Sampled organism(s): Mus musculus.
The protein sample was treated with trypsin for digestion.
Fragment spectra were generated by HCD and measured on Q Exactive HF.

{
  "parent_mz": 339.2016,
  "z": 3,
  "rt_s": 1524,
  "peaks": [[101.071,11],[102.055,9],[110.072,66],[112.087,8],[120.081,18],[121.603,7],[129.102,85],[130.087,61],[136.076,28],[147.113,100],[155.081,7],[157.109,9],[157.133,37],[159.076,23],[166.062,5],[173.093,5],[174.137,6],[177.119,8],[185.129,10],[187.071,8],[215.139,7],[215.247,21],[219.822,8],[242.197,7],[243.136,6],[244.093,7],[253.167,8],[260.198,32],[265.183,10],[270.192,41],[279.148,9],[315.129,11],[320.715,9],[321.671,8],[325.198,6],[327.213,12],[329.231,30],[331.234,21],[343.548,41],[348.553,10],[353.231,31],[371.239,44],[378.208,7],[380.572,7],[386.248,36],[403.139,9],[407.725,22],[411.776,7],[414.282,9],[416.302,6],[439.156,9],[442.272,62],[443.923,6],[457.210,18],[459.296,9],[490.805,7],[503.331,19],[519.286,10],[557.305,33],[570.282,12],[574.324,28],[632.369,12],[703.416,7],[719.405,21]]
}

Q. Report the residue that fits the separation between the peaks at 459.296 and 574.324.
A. With a residue mass of 115.027, aspartate (D) matches the gap of 115.028.

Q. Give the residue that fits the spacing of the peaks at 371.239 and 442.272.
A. The gap amounts to 71.033; the matching residue is alanine (A) at residue mass 71.037.

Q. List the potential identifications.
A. RITADQALK
Assignment confidence: near certain

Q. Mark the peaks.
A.
| m/z | ion |
|---|---|
| 147.11 | y1 |
| 260.20 | y2 |
| 331.23 | y3 |
| 459.30 | y4 |
| 574.32 | y5 |
| 270.19 | b2 |
| 371.24 | b3 |
| 442.27 | b4 |
| 557.31 | b5 |
| 129.10 | y1-H2O |
| 130.09 | y1-NH3 |
| 279.15 | y5-NH3^2+ |
| 253.17 | b2-NH3 |
| 353.23 | b3-H2O |
| 177.12 | b3-H2O^2+ |
| 242.20 | a2 |
| 414.28 | a4 |
| 315.13 | ADQ internal |
| 101.07 | Q immonium |
| 112.09 | R-NH3 immonium |

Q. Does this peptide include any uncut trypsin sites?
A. 1; cleavage was missed after R1.

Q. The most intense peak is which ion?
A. Assignment for m/z 147.113: y1, i.e. the last residue (K), charge 1+.